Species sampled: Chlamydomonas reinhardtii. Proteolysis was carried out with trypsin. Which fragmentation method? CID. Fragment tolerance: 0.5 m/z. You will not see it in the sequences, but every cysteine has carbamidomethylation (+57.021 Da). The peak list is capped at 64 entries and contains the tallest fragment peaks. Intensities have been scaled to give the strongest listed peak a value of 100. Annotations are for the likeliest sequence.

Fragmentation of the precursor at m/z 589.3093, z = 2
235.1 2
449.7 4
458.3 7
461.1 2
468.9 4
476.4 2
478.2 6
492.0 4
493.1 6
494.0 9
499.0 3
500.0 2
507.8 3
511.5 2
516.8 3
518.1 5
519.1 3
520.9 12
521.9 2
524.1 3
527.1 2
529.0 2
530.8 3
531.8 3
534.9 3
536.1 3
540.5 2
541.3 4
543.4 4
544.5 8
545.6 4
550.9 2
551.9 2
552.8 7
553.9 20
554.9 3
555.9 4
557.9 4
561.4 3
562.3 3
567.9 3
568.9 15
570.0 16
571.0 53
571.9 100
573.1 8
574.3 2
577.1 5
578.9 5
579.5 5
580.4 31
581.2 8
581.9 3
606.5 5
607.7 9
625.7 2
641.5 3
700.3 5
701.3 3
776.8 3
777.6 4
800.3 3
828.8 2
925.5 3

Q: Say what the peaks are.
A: {"y4": 478.2, "b5": 571.9, "b5 isotope": 573.1, "p-18^2+": 580.4, "b6": 700.3, "b8": 925.5}

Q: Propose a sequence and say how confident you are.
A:
* YVDGHKPKPH, probability 99%

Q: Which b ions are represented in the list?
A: b5, b6 and b8.

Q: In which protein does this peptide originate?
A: 2Fe-2S ferredoxin (CHLRE_12g559950v5, A8JHR1), residues 162 to 171.